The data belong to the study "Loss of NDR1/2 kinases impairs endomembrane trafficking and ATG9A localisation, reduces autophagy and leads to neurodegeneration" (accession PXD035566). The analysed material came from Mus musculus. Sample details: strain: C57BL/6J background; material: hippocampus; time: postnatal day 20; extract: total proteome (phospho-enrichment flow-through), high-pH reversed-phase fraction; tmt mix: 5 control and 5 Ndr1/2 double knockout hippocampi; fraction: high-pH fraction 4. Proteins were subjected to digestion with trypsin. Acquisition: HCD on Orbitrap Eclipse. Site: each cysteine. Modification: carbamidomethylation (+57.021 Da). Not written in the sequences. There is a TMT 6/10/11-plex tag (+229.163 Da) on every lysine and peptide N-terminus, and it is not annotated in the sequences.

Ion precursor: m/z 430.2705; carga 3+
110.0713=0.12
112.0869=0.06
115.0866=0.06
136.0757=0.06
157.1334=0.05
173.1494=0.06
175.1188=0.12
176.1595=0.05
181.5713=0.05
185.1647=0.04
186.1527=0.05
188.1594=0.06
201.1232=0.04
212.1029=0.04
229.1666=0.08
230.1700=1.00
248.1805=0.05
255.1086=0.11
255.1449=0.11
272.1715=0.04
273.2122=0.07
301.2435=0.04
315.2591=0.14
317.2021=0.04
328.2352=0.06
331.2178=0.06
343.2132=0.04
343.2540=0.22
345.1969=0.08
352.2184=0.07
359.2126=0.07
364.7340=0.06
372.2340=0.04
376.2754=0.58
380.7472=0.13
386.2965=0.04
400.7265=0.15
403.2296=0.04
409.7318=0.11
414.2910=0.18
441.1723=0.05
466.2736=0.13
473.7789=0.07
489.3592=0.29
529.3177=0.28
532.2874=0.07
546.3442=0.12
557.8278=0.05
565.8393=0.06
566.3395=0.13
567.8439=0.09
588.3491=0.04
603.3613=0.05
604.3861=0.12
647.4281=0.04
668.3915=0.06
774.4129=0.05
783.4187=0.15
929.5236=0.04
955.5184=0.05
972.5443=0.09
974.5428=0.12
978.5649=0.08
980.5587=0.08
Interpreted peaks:
376.2754,y1
489.3592,y2
604.3861,y3
380.7472,y4²⁺
473.7789,y6²⁺
343.2540,b1
414.2910,b2
529.3177,b3
343.2132,b4²⁺
400.7265,b5²⁺
372.2340,y4-NH3²⁺
929.5236,y6-NH3
668.3915,b4-NH3
783.4187,b5-NH3
315.2591,a1
386.2965,a2
112.0869,R-NH3 immonium
230.1700,tag ion
Candidate sequences:
#1 LADRDLK [0.99]
Formula: C51[13C]8H103N13[15N]2O16
Error: -1.5 ppm
Intensity explained: 53%
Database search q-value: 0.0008
Neutral mass: 1287.790 Da